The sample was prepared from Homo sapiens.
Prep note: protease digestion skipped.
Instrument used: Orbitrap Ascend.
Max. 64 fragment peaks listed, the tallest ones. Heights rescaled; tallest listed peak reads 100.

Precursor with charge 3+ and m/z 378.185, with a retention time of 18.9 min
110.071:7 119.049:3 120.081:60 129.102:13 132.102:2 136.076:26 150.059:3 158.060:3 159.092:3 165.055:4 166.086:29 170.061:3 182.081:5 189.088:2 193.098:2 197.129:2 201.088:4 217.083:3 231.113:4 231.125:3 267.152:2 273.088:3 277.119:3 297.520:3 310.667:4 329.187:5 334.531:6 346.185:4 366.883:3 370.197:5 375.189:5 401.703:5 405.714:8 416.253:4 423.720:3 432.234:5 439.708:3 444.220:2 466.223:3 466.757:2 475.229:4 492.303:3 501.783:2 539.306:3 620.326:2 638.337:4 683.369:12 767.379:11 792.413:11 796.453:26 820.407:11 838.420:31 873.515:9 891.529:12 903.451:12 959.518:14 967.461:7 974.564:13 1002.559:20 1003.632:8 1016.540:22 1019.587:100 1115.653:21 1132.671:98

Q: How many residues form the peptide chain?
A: It contains 9 residues.

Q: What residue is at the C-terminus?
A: Phenylalanine, i.e. F.

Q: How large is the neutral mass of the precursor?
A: Take the m/z, subtract 1.00728, multiply what remains by 3, and you get 1131.533 Da.

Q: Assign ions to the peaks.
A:
ion	m/z
Imm-H	110.071
Imm-F	120.081
y1	166.086
y2-H2O	277.119
b5-H2O²⁺	310.667
b6-H2O²⁺	375.189
b8-H2O²⁺	475.229
b5-H2O	620.326
b5	638.337
b6	767.379
b7-H2O	820.407
b7	838.420
b8	967.461

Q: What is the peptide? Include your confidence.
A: RKHSEEAEF [0.99]
Probable co-eluting peptide: DGYTRHRNL, charge 3, m/z 377.86; its peaks: y1 132.102, y4 539.306, y6 796.453, y7 959.518, y8 1016.540